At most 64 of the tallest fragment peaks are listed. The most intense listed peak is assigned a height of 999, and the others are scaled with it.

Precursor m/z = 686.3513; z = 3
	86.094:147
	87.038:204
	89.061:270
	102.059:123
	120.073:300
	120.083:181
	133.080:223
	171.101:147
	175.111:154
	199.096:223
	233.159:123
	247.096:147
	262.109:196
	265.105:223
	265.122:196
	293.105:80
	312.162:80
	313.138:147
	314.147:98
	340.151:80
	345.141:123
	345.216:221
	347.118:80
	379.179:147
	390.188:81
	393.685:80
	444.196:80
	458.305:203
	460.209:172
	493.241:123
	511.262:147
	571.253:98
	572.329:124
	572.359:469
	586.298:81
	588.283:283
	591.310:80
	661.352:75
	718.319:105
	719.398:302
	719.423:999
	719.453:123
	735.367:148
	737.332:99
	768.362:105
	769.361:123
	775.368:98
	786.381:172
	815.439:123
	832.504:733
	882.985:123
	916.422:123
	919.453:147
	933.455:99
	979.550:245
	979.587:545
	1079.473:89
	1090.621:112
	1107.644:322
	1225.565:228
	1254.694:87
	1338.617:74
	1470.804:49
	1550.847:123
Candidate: EYPTPTNFQFLFNLGLR, 99%
Error: -4.7 ppm
Matched intensity: 45%
Cleavages seen: 10 of 16
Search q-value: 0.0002
Stretches of unproven order: E1-Y2, P3-P5, T6-N7, G15-R17
Marked peaks:
m/z 86.09: imm(L/I)
m/z 102.06: a1
m/z 120.08: imm(F)
m/z 265.12: a2
m/z 293.11: b2
m/z 345.22: y3
m/z 458.31: y4
m/z 572.36: y5
m/z 588.28: b5
m/z 719.42: y6
m/z 832.50: y7
m/z 882.99: y15^2+
m/z 979.59: y8
m/z 1090.62: y9-NH3
m/z 1107.64: y9
m/z 1225.57: b10
m/z 1254.69: y10
m/z 1338.62: b11

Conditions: Proteins were digested with trypsin.